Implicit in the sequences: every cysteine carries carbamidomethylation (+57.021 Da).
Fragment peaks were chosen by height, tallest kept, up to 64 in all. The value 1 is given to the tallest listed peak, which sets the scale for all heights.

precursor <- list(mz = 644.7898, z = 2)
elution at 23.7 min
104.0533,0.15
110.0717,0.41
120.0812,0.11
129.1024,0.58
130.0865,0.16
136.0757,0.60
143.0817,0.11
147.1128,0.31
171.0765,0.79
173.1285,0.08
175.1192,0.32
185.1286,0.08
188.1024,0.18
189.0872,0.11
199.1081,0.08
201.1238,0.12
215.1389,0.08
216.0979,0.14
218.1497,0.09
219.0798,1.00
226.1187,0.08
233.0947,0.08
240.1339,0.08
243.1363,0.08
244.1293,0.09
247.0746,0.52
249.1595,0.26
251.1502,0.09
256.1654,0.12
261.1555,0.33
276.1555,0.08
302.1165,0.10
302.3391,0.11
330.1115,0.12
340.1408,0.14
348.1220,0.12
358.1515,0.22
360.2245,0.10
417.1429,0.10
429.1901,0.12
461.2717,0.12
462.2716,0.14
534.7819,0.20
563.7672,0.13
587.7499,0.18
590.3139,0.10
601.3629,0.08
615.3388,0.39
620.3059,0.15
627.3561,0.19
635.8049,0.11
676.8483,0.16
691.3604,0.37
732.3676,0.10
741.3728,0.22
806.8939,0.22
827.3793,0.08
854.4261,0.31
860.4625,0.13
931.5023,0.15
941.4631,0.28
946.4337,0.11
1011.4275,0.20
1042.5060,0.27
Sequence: DMTSYTETVNK
Confidence: very strong, 99%
Runners-up: none close
Modified residues: none
Formula: C53H85N13O22S
Theoretical neutral mass: 1287.5653 Da
Precursor mass error: -0.2 ppm
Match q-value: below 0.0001
Observed mass: 1287.565 Da
Order not shown by the fragments: D1-M2
Fragment annotation: [(104.0533, "Imm-M"), (129.1024, "y1-H2O"), (130.0865, "y1-NH3"), (136.0757, "Imm-Y"), (147.1128, "y1"), (219.0798, "a2"), (244.1293, "y2-NH3"), (247.0746, "b2"), (261.1555, "y2"), (330.1115, "b3-H2O"), (348.1220, "b3"), (360.2245, "y3"), (417.1429, "b4-H2O"), (461.2717, "y4"), (590.3139, "y5"), (691.3604, "y6"), (854.4261, "y7"), (941.4631, "y8"), (1042.5060, "y9")]

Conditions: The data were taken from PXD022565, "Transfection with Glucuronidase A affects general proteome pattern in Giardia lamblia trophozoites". Sampled organism(s): Giardia duodenalis assemblage B. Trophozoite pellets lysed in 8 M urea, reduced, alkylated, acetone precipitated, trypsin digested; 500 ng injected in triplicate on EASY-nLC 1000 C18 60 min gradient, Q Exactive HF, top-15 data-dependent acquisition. Digest: trypsin. Instrument used: Q Exactive HF. Fragmentation used: HCD.